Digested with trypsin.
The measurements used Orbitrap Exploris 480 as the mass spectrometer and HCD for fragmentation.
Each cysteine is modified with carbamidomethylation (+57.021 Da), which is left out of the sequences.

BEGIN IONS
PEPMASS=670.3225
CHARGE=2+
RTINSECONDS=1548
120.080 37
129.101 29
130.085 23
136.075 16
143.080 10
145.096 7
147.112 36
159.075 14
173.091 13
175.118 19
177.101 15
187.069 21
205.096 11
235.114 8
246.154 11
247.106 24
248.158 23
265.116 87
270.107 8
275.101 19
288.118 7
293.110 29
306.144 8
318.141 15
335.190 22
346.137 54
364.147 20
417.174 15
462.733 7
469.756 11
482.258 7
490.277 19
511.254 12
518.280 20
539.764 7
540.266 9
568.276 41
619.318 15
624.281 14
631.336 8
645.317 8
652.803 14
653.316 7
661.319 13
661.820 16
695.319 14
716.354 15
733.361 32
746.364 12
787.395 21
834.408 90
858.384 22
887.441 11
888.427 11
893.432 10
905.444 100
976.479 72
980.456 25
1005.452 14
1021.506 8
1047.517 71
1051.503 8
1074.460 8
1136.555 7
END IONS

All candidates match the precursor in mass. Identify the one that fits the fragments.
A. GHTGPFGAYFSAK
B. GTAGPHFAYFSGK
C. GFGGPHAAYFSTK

C, i.e. GFGGPHAAYFSTK. A count of matched b and y ions gives 1 for A, 2 for B and 17 for C.

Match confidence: 99%
Explained peaks: 120.080: imm(F); 129.101: y1-H2O; 130.085: y1-NH3; 136.075: imm(Y); 147.112: y1; 177.101: a2; 205.096: b2; 248.158: y2; 306.144: internal AAY; 335.190: y3; 462.733: y8²⁺; 482.258: y4; 511.254: y9²⁺; 539.764: y10²⁺; 540.266: y10²⁺ M+1; 568.276: y11²⁺; 624.281: b7; 645.317: y5; 661.319: precursor-H2O²⁺; 661.820: precursor-H2O²⁺ M+1; 695.319: b8; 716.354: y6; 787.395: y7; 858.384: b9; 1005.452: b10; 1021.506: y9; 1074.460: b11-H2O